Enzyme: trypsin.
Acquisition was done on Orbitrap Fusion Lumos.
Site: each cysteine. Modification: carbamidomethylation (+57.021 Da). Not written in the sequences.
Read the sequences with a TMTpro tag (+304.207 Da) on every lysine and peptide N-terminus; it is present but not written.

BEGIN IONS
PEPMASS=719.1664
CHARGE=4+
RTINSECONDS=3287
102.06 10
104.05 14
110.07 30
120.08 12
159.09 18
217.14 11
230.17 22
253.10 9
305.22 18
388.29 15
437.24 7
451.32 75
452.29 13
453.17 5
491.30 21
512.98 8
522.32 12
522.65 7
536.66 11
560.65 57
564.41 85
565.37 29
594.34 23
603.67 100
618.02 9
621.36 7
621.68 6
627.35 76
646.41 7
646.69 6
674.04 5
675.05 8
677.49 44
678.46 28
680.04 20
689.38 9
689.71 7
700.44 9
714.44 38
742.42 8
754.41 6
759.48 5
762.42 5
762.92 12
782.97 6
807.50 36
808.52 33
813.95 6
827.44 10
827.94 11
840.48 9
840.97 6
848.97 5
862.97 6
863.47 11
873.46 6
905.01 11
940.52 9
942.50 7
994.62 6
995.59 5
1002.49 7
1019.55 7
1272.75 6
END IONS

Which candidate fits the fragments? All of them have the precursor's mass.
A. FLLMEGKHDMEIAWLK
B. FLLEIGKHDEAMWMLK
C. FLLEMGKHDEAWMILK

FLLEMGKHDEAWMILK, labeled C. The number of matched b and y ions is 10 for A, 8 for B and 19 for C.

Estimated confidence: 99%
Ion assignments: 451.32 y1, 564.41 y2, 677.49 y3, 808.52 y4, 994.62 y5, 452.29 b1, 565.37 b2, 678.46 b3, 807.50 b4, 714.44 b7^2+, 782.97 b8^2+, 522.32 b8^3+, 840.48 b9^2+, 560.65 b9^3+, 905.01 b10^2+, 603.67 b10^3+, 940.52 b11^2+, 627.35 b11^3+, 689.38 b12^3+, 253.10 int HD, 453.17 int HDEA, 742.42 int GKHD, 102.06 imm(E), 104.05 imm(M), 110.07 imm(H), 120.08 imm(F), 159.09 imm(W), 305.22 whole tag